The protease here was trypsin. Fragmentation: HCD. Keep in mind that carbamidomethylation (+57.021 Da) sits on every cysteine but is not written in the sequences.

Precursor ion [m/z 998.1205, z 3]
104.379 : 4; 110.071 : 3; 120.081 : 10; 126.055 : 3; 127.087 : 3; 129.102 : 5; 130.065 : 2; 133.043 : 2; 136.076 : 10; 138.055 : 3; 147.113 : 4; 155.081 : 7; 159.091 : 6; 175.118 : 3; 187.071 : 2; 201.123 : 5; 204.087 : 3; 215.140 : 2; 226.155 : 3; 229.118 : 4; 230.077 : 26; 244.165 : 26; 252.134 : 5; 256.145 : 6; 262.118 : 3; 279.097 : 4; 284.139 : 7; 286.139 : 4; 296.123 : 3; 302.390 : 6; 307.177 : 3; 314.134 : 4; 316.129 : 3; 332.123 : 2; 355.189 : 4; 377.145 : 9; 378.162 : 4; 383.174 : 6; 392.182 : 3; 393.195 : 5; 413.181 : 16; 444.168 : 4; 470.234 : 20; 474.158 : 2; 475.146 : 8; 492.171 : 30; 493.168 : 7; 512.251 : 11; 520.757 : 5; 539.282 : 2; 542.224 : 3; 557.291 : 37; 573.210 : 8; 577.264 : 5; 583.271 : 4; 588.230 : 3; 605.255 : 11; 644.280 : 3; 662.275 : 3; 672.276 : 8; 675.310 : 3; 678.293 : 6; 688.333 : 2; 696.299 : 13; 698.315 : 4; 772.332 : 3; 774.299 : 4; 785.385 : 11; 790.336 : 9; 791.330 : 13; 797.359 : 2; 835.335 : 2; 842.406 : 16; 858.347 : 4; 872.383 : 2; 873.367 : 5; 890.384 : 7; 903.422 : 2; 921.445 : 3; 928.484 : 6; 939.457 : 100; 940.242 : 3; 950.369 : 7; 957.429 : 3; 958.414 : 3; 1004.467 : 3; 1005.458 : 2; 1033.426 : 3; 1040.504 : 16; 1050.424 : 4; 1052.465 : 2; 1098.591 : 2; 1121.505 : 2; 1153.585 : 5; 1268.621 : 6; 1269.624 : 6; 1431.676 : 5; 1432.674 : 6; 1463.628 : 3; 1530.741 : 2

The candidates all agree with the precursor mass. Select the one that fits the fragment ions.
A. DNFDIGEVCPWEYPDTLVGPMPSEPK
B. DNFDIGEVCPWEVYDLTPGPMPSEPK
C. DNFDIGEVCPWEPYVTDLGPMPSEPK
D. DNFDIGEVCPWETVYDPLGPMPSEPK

Option B. Matches (b and y ions) = 16 for A, 22 for B, 16 for C and 16 for D.

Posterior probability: 99%
Fragment ions: 939.457 is y9, 557.291 is y5, 492.171 is b4, 230.077 is b2, 244.165 is y2, 470.234 is y9++, 842.406 is y8, 413.181 is int. PWE, 1040.504 is y10, 785.385 is y7, 512.251 is int. PWEV, 605.255 is b5, 120.081 is imm. F, 136.076 is imm. Y, 790.336 is int. PWEVYD, 377.145 is b3, 475.146 is b4-NH3, 573.210 is int. CPWE, 284.139 is int. PW, 890.384 is b8, 155.081 is int. PG, 493.168 is b4 iso1, 159.091 is imm. W, 1432.674 is y13 iso1, 256.145 is int. PW-CO, 383.174 is int. PGPM, 1269.624 is y12 iso1, 1268.621 is y12, 577.264 is a5, 252.134 is int. PGP, 201.123 is int. DI-CO, 129.102 is y1-H2O, 1153.585 is y11, 1431.676 is y13, 520.757 is y10++, 873.367 is b8-NH3, 393.195 is y7++, 229.118 is int. DI, 279.097 is int. YD, 378.162 is int. VYD, 444.168 is int. CPW, 1050.424 is b9, 774.299 is b7-NH3, 314.134 is int. PSE, 286.139 is int. DIG, 147.113 is y1, 662.275 is b6, 921.445 is y9-H2O, 588.230 is b5-NH3, 262.118 is int. NF, 392.182 is int. EVY, 296.123 is int. PSE-H2O, 226.155 is y2-H2O, 316.129 is int. WE, 127.087 is int. PG-CO, 675.310 is int. PWEVY, 542.224 is int. PMPSE, 133.043 is imm. C(cam), 1530.741 is y14, 215.140 is int. LT, 187.071 is int. GE, 872.383 is b8-H2O, 539.282 is y5-H2O, 688.333 is y6, 474.158 is b4-H2O